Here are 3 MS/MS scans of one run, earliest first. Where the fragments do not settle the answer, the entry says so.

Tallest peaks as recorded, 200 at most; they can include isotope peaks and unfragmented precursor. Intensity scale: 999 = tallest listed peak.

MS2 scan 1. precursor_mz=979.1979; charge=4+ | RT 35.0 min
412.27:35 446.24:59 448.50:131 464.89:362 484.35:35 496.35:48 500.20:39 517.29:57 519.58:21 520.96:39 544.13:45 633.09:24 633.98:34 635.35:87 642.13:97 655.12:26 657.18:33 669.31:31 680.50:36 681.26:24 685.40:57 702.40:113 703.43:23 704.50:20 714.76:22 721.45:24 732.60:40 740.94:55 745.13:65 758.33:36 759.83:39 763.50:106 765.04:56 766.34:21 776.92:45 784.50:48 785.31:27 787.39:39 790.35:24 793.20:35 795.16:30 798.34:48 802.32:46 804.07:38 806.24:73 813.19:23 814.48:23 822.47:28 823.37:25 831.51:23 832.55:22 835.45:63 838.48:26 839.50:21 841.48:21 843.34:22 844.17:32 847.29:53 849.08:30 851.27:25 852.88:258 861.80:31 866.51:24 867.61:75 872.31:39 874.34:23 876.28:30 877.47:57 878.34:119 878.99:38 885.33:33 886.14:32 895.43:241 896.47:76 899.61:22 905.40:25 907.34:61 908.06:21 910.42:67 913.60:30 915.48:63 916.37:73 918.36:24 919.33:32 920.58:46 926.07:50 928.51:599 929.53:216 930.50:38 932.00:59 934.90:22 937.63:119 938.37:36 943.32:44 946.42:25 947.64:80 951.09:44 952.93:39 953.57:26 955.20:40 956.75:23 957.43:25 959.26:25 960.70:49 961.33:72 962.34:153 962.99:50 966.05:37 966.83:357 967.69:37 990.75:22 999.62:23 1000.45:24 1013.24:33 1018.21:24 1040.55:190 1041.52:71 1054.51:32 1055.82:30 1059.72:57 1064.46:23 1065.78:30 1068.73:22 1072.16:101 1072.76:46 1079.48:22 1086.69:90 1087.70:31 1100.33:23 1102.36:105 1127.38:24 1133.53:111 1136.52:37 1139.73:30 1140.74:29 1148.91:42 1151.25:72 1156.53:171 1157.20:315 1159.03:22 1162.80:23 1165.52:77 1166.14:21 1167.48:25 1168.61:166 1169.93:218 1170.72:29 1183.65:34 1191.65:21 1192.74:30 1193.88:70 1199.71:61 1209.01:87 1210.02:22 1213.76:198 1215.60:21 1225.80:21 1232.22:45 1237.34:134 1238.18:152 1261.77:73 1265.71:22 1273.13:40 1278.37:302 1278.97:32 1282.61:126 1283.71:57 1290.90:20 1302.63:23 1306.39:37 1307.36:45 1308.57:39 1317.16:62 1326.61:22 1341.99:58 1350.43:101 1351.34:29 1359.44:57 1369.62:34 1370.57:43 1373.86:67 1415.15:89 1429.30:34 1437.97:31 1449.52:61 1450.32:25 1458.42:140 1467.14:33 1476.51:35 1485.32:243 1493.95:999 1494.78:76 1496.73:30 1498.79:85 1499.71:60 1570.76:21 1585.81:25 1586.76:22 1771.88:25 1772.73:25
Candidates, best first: no reliable match

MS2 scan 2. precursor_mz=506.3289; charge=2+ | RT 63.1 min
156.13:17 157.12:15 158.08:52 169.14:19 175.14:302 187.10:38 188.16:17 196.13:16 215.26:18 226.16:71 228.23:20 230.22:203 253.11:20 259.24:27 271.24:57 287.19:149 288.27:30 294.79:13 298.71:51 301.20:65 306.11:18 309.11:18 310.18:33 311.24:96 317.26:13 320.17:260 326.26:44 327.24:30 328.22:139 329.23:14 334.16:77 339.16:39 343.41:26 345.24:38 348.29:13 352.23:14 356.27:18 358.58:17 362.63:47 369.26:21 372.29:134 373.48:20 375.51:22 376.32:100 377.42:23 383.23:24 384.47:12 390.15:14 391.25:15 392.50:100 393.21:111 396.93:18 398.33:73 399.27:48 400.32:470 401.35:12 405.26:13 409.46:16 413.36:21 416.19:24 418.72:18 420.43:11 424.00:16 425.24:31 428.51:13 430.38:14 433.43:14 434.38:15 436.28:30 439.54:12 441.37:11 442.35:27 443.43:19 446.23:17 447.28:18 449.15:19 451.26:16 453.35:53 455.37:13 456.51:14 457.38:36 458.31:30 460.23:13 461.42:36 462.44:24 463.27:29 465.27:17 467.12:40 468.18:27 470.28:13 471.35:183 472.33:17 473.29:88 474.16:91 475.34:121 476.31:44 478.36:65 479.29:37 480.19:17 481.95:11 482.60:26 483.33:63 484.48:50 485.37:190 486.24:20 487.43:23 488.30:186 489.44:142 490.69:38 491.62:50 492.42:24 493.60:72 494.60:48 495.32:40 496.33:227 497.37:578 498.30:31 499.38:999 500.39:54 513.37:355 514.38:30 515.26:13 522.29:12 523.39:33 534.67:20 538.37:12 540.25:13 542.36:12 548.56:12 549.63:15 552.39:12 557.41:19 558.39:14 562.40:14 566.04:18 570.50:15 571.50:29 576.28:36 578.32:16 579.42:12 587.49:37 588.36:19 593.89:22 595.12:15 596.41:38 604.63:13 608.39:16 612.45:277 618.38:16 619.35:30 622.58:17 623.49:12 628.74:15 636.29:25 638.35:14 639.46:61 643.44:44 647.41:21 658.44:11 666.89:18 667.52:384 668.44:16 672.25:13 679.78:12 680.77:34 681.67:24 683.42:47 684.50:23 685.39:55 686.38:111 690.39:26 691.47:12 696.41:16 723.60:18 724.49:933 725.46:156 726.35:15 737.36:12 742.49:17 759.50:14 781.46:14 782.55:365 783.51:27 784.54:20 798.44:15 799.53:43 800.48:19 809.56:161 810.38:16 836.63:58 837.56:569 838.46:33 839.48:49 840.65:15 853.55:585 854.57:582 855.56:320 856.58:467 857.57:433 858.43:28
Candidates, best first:
1) (+229.16)-GLVPAGIR	95%
Identified fragments: [(175.14, "y1"), (288.27, "y2"), (345.24, "y3"), (513.37, "y5"), (612.45, "y6"), (725.46, "y7"), (287.19, "b1"), (400.32, "b2"), (499.38, "b3"), (596.41, "b4"), (667.52, "b5"), (724.49, "b6"), (837.56, "b7"), (158.08, "y1-NH3"), (271.24, "y2-NH3"), (328.22, "y3-NH3"), (496.33, "y5-NH3"), (259.24, "a1"), (372.29, "a2"), (471.35, "a3"), (809.56, "a7"), (497.37, "p-H2O²⁺"), (401.35, "b2 13C"), (500.39, "b3 13C"), (514.38, "y5 13C"), (668.44, "b5 13C"), (726.35, "y7 13C"), (838.46, "b7 13C")]

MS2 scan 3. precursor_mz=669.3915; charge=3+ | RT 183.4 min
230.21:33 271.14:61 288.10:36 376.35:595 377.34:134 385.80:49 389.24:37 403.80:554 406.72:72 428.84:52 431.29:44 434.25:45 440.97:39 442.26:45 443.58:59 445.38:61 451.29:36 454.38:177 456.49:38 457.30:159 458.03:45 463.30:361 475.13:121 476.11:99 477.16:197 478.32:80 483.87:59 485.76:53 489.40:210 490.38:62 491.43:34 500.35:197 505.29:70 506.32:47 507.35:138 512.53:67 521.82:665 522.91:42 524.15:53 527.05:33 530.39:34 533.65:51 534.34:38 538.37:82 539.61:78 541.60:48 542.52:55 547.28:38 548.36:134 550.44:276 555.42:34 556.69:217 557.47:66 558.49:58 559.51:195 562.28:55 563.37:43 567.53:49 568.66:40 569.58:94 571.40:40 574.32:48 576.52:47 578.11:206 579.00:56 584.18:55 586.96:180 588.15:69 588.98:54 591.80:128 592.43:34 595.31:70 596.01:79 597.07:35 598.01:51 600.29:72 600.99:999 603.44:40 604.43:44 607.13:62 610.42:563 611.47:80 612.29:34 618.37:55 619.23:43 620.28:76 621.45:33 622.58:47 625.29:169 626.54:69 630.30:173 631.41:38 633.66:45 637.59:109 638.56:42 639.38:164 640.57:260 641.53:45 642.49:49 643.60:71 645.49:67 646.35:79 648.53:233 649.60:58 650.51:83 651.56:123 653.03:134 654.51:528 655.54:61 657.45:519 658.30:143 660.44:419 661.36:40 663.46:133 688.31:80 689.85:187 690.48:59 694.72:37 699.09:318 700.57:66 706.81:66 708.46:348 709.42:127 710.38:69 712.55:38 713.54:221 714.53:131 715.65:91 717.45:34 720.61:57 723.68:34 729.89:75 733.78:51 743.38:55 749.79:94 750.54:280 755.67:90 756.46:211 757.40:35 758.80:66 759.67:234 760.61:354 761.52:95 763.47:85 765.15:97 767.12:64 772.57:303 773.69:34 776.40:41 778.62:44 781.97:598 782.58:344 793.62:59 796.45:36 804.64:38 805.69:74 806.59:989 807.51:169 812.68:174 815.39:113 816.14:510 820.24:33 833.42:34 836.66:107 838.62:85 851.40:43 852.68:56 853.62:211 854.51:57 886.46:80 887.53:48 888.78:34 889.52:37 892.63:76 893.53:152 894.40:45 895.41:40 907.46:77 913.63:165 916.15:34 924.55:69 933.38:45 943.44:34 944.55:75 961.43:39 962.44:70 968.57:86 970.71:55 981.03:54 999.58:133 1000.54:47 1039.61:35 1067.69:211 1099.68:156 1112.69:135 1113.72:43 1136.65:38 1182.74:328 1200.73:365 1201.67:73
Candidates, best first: no peptide assigned

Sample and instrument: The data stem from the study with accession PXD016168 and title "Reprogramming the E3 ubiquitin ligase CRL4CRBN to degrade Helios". This sample is of Homo sapiens origin. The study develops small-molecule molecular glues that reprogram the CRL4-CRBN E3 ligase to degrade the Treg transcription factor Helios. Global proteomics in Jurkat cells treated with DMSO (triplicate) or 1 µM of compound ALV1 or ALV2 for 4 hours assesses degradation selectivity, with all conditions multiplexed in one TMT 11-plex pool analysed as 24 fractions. Experimental condition: run type: fraction series; strain: Jurkat; material: cells; health: T-cell acute lymphoblastic leukemia cell line; time: 4 hours; tmt channels: vehicle (DMSO) x3, ALV1 1 µM, ALV2 1 µM; fraction: 24. The peptides come from proteins digested with trypsin. Acquired on Orbitrap Fusion Lumos with CID. MS2 resolution: low (0.5 m/z tolerance).